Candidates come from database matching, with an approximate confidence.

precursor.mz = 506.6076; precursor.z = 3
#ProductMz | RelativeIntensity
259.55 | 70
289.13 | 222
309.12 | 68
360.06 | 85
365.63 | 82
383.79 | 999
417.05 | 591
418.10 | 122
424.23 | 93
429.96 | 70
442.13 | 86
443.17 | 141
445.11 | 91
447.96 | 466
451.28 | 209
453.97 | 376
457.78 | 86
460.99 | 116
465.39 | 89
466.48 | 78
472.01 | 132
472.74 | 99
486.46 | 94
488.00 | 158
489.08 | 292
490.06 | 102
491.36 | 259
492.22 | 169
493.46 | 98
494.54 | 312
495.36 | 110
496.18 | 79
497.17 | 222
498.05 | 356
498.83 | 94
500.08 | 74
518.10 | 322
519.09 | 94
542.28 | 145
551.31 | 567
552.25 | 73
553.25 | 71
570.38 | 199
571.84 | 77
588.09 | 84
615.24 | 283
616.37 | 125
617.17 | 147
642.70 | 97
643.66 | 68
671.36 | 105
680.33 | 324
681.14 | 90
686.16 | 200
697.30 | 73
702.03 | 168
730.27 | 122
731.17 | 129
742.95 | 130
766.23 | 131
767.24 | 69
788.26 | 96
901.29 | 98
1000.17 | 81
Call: ASPGFQTVLVTGAGGR
Certainty: confident, 99%
Mods: none | Molecular formula: C66H108N20O21 | Calculated monoisotopic mass: 1516.7998 Da | Error: +0.8 ppm | Intensity explained: 36% | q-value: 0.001 | Specificity: one end was not made by the enzyme
Matched peaks:
259.55	y6++
289.13	y3+
309.12	y7++
360.06	y4+
365.63	y8++
417.05	y5+
418.10	y5+ M+1
442.13	b5-H2O+ or b9-H2O++
451.28	b9++
500.08	y6-H2O+
518.10	y6+
519.09	y6+ M+1
542.28	b11-H2O++
551.31	b11++
588.09	b6+
615.24	b13++
617.17	y7+
680.33	y14++
730.27	y8+
788.26	b8+
901.29	b9+

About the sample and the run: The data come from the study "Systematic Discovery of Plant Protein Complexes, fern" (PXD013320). The sample comes from Ceratopteris richardii. The sample: run type: fraction series; material: frond extract; extract: native extract, size exclusion chromatography. Cleaved with trypsin. Instrument | Orbitrap Fusion. Fragments were measured at unit resolution, so match them within 0.5 m/z.